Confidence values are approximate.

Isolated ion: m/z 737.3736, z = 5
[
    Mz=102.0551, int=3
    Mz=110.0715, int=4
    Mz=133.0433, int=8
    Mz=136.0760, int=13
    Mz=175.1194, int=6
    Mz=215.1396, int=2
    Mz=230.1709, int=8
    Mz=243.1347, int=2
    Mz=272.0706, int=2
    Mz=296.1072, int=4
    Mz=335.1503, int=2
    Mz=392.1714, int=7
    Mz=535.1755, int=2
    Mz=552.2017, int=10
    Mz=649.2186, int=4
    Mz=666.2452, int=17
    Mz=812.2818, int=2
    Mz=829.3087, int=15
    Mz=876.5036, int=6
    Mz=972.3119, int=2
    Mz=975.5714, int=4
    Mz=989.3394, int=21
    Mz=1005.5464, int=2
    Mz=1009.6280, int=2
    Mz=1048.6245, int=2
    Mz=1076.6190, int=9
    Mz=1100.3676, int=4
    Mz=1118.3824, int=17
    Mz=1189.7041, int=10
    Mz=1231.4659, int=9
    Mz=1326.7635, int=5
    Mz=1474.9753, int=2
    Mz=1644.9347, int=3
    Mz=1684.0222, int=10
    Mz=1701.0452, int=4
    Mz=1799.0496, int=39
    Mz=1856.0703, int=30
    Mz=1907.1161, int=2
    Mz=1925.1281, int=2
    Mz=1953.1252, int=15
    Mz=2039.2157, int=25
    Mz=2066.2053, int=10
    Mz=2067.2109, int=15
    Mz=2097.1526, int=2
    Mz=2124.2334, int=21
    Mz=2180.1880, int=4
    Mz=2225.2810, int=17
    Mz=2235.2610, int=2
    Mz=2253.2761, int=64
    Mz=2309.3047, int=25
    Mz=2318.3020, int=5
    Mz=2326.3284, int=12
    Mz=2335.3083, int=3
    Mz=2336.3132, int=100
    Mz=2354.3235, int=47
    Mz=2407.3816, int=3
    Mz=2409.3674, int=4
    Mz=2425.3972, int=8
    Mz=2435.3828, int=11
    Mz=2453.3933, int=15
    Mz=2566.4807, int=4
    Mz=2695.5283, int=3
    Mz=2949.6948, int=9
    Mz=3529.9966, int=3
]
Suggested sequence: [+229.1629]-C[+57.0215]K[+229.1629]EVTLHK[+229.1629]DGPLGETVLEC[+57.0215]YNC[+57.0215]GC[+57.0215]R (0.99)
Modified residues: a TMT 6/10/11-plex tag on the N-terminus, carbamidomethylation on C1, a TMT 6/10/11-plex tag on K2, a TMT 6/10/11-plex tag on K8, carbamidomethylation on C19, carbamidomethylation on C22 and carbamidomethylation on C24
Share of listed intensity explained: 44%
Protein match: Regulator of nonsense transcripts 1 (UPF1, Q92900)
Measured neutral mass: 3681.832 Da
Residues the ladder does not order: C1-E3, G13-V16
Peak identities:
m/z 102.0551: immonium E
m/z 110.0715: immonium H
m/z 133.0433: immonium C(cam)
m/z 136.0760: immonium Y
m/z 175.1194: y1
m/z 215.1396: internal TL
m/z 230.1709: cleaved tag
m/z 243.1347: internal LE
m/z 335.1503: y2
m/z 392.1714: y3
m/z 535.1755: y4-NH3
m/z 552.2017: y4
m/z 649.2186: y5-NH3
m/z 666.2452: y5
m/z 812.2818: y6-NH3
m/z 829.3087: y6
m/z 876.5036: b3
m/z 972.3119: y7-NH3
m/z 975.5714: b4
m/z 989.3394: y7
m/z 1048.6245: a5
m/z 1076.6190: b5
m/z 1100.3676: y8-H2O
m/z 1118.3824: y8
m/z 1189.7041: b6
m/z 1231.4659: y9
m/z 1326.7635: b7
m/z 1684.0222: b8
m/z 1799.0496: b9
m/z 1856.0703: b10
m/z 1925.1281: a11
m/z 1953.1252: b11
m/z 2066.2053: b12
m/z 2067.2109: b12 M+1
m/z 2235.2610: b14-NH3
m/z 2335.3083: b15-H2O

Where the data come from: The origin of the sample is Homo sapiens. Recorded for this sample: strain: iPSC line with NKX2-1 GFP and SFTPC tdTomato reporters; material: iPSC-derived alveolar epithelial type 2 cells; genotype: doxycycline-inducible KRAS G12D in AAVS1; extract: whole proteome; tmt mix: doxycycline vs vehicle. For digestion, trypsin was used. Analysis was carried out on Q Exactive HF-X. Note that fragments of known charge are reported as if singly charged.